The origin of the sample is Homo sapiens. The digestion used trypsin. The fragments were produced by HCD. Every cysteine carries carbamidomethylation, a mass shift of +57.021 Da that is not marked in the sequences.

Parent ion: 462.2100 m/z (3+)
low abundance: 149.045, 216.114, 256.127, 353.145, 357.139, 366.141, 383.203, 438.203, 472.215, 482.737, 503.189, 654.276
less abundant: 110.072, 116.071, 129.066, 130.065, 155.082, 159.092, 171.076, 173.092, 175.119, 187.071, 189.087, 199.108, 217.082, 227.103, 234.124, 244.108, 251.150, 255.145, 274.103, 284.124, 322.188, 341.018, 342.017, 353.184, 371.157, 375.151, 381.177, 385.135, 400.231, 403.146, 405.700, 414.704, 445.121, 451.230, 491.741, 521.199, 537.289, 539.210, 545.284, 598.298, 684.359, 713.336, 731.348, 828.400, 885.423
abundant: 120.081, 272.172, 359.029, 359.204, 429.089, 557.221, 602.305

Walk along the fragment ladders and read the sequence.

From precursor m/z 462.2100 and charge 3+, the neutral mass comes to 1383.608 Da.

y ions: C-terminus first, starting mass water plus a proton (19.018):
y1 175.119: +156.101 = R
y2 272.172: +97.053 = P
y3 359.204: +87.032 = S
y4 545.284: +186.080 = W
y5 602.305: +57.021 = G
y6 731.348: +129.043 = a mass that would fit E
y7 828.400: +97.052 = P
y8 885.423: +57.023 = G
From: last y ion; to: whole peptide (MH+); difference: 499.19 = unidentified residues

b series from the N-terminal end, starting value H+ (1.007):
b2 217.082: +216.075 = possibly D + T, or E + S
b3 274.103: +57.021 = G
b4 403.146: +129.043 = E
b6 557.221: +154.075 = possibly G + P
b7 654.276: +97.055 = P

Between the cleavages of b 403.146 and y 885.423, by the precursor mass: 97.05 = P

Combined: {216.075}GEPGP{129.043}GWSPR. These steps give only the mass of each gap.

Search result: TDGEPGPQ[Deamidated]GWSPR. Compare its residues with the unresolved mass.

TD accounts for the 216.075 gap (calc. 216.075).
Q[Deamidated] accounts for the 129.043 gap (calc. 129.043).
Whole peptide: calculated 1383.606 Da, measured 1383.608.

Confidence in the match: very high, 99%
Explained peaks:
| m/z | ion |
|---|---|
| 175.119 | y1 |
| 272.172 | y2 |
| 359.204 | y3 |
| 545.284 | y4 |
| 602.305 | y5 |
| 731.348 | y6 |
| 828.400 | y7 |
| 414.704 | y7^2+ |
| 885.423 | y8 |
| 491.741 | y9^2+ |
| 217.082 | b2 |
| 274.103 | b3 |
| 403.146 | b4 |
| 557.221 | b6 |
| 654.276 | b7 |
| 255.145 | y2-17 |
| 713.336 | y6-18 |
| 405.700 | y7-18^2+ |
| 482.737 | y9-18^2+ |
| 385.135 | b4-18 |
| 539.210 | b6-18 |
| 189.087 | a2 |
| 375.151 | a4 |
| 155.082 | internal PG |
| 187.071 | internal GE |
| 199.108 | internal EP-28 |
| 216.114 | internal GW-28 |
| 227.103 | internal EP |
| 244.108 | internal GW |
| 284.124 | internal GEP |
| 381.177 | internal EPGP |
| 159.092 | immonium W |